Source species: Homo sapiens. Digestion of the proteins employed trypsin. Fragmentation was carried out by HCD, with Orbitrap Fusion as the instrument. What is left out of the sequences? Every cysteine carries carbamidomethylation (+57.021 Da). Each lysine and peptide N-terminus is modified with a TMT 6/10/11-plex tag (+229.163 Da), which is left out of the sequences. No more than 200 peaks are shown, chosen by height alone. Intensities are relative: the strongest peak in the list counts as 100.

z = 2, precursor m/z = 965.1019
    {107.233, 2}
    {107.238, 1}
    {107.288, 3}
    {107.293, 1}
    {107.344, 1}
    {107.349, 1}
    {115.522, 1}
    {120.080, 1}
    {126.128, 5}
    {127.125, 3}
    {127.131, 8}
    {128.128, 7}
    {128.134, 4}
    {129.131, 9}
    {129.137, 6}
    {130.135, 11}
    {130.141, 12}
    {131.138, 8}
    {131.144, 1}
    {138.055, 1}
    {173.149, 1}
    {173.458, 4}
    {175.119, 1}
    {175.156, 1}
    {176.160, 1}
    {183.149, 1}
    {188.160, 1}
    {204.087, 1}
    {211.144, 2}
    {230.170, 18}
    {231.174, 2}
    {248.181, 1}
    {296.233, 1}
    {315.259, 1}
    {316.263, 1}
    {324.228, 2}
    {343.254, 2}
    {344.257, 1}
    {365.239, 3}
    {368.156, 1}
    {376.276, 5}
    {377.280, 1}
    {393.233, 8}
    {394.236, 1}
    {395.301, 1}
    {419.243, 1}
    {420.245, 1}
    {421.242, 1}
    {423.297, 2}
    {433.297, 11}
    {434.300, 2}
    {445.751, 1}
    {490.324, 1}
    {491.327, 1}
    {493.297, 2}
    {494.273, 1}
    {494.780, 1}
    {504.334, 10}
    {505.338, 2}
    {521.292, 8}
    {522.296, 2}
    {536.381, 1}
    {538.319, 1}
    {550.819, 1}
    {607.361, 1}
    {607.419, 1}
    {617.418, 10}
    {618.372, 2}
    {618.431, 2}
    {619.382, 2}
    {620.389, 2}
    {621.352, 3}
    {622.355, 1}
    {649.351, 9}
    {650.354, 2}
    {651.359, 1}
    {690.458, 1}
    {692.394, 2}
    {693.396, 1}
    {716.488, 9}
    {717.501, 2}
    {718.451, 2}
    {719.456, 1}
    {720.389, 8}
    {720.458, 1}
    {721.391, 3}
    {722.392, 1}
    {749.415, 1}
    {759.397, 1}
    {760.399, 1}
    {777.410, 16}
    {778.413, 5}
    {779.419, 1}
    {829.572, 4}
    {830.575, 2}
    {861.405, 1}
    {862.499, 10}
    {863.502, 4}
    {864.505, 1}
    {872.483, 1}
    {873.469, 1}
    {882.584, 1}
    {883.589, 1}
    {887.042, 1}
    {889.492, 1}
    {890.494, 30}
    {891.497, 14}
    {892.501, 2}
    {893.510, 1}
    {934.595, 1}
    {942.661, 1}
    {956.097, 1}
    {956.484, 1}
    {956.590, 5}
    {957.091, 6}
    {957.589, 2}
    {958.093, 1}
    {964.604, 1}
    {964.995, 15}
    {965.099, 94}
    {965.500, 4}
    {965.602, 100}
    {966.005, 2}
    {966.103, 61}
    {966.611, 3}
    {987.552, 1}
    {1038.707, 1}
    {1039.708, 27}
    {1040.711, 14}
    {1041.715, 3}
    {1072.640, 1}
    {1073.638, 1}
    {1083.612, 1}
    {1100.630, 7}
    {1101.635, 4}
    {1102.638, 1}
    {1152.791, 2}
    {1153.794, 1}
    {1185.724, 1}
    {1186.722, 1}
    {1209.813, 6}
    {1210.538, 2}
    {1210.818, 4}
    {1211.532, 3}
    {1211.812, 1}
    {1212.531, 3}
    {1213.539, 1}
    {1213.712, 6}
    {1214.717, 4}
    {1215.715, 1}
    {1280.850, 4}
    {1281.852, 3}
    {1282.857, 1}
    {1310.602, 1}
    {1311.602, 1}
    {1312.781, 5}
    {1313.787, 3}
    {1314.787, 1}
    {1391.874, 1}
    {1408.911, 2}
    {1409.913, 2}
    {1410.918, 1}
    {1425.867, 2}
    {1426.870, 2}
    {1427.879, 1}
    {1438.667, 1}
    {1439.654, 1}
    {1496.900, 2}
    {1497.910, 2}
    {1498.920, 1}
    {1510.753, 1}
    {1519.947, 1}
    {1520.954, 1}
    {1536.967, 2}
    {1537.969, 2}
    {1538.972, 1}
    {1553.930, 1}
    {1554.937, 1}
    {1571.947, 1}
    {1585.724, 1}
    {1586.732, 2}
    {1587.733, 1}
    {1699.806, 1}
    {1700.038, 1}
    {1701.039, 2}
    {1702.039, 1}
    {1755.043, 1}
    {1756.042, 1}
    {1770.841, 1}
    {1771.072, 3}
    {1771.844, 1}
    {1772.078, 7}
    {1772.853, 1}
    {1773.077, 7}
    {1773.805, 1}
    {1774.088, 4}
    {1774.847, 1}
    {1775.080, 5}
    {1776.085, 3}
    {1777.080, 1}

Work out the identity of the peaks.
126.128 (tag reporter), 127.125 (tag reporter), 127.131 (tag reporter), 128.128 (tag reporter), 128.134 (tag reporter), 129.131 (tag reporter), 129.137 (tag reporter), 130.135 (tag reporter), 130.141 (tag reporter), 131.138 (tag reporter), 131.144 (tag reporter), 183.149 (int(LP-CO)), 211.144 (int(LP)), 230.170 (tag ion), 231.174 (tag ion 13C), 324.228 (int(LPL)), 365.239 (a(1)), 376.276 (y(1)), 377.280 (y(1) 13C), 393.233 (b(1)), 394.236 (b(1) 13C), 423.297 (int(PLIV)), 433.297 (y(2)), 434.300 (y(2) 13C), 493.297 (a(2)), 504.334 (y(3)), 505.338 (y(3) 13C), 521.292 (b(2)), 522.296 (b(2) 13C), 536.381 (int(PLIVL)), 607.419 (int(PLIVLA)), 617.418 (y(4)), 621.352 (a(3)), 622.355 (a(3) 13C), 649.351 (b(3)), 650.354 (b(3) 13C), 651.359 (b(3) 13C2), 692.394 (a(4)), 693.396 (a(4) 13C), 716.488 (y(5)), 720.389 (b(4)), 721.391 (b(4) 13C), 722.392 (b(4) 13C2), 749.415 (a(5)), 759.397 (b(5)-H2O), 760.399 (b(5)-H2O 13C), 777.410 (b(5)), 778.413 (b(5) 13C), 779.419 (b(5) 13C2), 829.572 (y(6)), 830.575 (y(6) 13C), 862.499 (a(6)), 863.502 (a(6) 13C), 864.505 (a(6) 13C2), 872.483 (b(6)-H2O), 873.469 (b(6)-NH3), 890.494 (b(6)), 891.497 (b(6) 13C), 892.501 (b(6) 13C2), 893.510 (b(6) 13C3), 942.661 (y(7)), 956.097 (precursor-H2O²⁺), 956.590 (precursor-NH3²⁺), 957.091 (precursor-NH3²⁺ 13C), 957.589 (precursor-NH3²⁺ 13C2), 958.093 (precursor-NH3²⁺ 13C3), 965.099 (precursor²⁺), 965.602 (precursor²⁺ 13C), 966.103 (precursor²⁺ 13C2), 966.611 (precursor²⁺ 13C3), 987.552 (b(7)), 1039.708 (y(8)), 1040.711 (y(8) 13C), 1041.715 (y(8) 13C2), 1072.640 (a(8)), 1073.638 (a(8) 13C), 1083.612 (b(8)-NH3), 1100.630 (b(8)), 1101.635 (b(8) 13C), 1102.638 (b(8) 13C2), 1152.791 (y(9)), 1153.794 (y(9) 13C), 1185.724 (a(9)), 1186.722 (a(9) 13C), 1209.813 (y(10)), 1210.818 (y(10) 13C), 1211.812 (y(10) 13C2), 1213.712 (b(9)), 1214.717 (b(9) 13C), 1215.715 (b(9) 13C2), 1280.850 (y(11)), 1281.852 (y(11) 13C), 1282.857 (y(11) 13C2), 1312.781 (b(10)), 1313.787 (b(10) 13C), 1314.787 (b(10) 13C2), 1391.874 (y(12)-NH3), 1408.911 (y(12)), 1409.913 (y(12) 13C), 1410.918 (y(12) 13C2), 1425.867 (b(11)), 1426.870 (b(11) 13C), 1427.879 (b(11) 13C2), 1496.900 (b(12)), 1497.910 (b(12) 13C), 1498.920 (b(12) 13C2), 1519.947 (y(13)-NH3), 1520.954 (y(13)-NH3 13C), 1536.967 (y(13)), 1537.969 (y(13) 13C), 1538.972 (y(13) 13C2), 1553.930 (b(13)), 1554.937 (b(13) 13C)

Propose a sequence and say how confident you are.
YQQAGLPLIVLAGK, high

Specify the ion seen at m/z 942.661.
m/z 942.661 represents y(7), namely the last 7 residues (LIVLAGK), charge 1+.